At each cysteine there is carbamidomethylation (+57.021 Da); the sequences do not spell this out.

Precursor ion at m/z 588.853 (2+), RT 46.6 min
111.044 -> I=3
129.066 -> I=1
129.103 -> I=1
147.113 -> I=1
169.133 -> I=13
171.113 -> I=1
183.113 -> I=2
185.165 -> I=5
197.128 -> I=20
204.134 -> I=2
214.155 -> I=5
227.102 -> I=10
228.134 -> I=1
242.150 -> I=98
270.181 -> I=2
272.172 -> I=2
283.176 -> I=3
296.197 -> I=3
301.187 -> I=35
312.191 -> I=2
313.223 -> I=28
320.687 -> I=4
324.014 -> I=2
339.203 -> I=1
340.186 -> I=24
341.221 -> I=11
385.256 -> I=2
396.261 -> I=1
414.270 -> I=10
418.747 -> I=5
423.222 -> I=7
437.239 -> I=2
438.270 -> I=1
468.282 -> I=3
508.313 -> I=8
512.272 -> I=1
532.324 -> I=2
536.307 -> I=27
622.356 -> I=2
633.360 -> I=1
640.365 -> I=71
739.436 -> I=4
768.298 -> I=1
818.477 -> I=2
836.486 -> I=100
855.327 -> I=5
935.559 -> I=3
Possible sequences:
1. AGLVPVPELPGK	99%
Mods: none
Bonds covered: 9 of 11
Protein match: Sorting nexin-11 (SNX11, Q9Y5W9)
Location: 74-85
Neutral mass: 1175.691 Da
Annotated peaks: 147.113 -> y1 | 204.134 -> y2 | 301.187 -> y3 | 414.270 -> y4 | 640.365 -> y6 | 320.687 -> y6++ | 739.436 -> y7 | 836.486 -> y8 | 418.747 -> y8++ | 935.559 -> y9 | 468.282 -> y9++ | 129.066 -> b2 | 242.150 -> b3 | 341.221 -> b4 | 438.270 -> b5 | 129.103 -> y1-H2O | 283.176 -> y3-H2O | 396.261 -> y4-H2O | 622.356 -> y6-H2O | 818.477 -> y8-H2O | 214.155 -> a3 | 313.223 -> a4 | 169.133 -> internal-VP-CO | 171.113 -> internal-GL | 197.128 -> internal-VP | 227.102 -> internal-PE | 270.181 -> internal-GLV | 296.197 -> internal-VPV | 340.186 -> internal-PEL | 423.222 -> internal-PVPE | 437.239 -> internal-PELP | 536.307 -> internal-PVPEL | 633.360 -> internal-PVPELP

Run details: Sample species: Homo sapiens. Peptide fragmentation: HCD.